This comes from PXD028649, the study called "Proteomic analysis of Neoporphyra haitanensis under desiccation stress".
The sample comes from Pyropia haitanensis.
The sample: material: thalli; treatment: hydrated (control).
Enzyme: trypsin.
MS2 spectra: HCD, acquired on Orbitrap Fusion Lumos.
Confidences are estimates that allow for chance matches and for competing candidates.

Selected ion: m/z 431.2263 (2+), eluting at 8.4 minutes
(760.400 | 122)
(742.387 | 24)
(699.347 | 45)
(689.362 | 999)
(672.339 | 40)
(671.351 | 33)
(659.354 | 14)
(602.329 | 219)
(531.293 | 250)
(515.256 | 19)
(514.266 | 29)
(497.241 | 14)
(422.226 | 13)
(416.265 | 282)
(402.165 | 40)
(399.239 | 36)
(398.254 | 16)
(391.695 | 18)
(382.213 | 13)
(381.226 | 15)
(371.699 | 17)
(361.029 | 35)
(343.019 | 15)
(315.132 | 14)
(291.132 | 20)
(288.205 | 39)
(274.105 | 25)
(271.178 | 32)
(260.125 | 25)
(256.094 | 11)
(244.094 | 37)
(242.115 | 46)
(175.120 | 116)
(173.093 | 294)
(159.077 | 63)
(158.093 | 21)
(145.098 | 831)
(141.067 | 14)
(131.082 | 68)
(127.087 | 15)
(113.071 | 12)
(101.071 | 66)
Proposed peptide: TASADQLR - 99%
Molecular formula: C34H60N12O14 | Calculated monoisotopic mass: 860.4352 Da | Intensity explained: 94% | Bonds covered: 7 of 7 | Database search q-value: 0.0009 | Neutral mass: 860.438 Da
Identified fragments:
Q immonium: 101.071
int AS-CO: 131.082
int AS-H2O: 141.067
a2+: 145.098
y1-NH3+: 158.093
int AS: 159.077
b2+: 173.093
y1+: 175.120
b3-H2O+: 242.115
int DQ: 244.094
int SAD-H2O: 256.094
b3+: 260.125
y2-NH3+: 271.178
int SAD: 274.105
y2+: 288.205
int ADQ: 315.132
y7-H2O++: 371.699
y3-H2O+: 398.254
y3-NH3+: 399.239
int SADQ: 402.165
y3+: 416.265
prec-H2O++: 422.226
y4-NH3+: 514.266
y4+: 531.293
y5+: 602.329
y6-H2O+: 671.351
y6-NH3+: 672.339
y6+: 689.362
y7-H2O+: 742.387
y7+: 760.400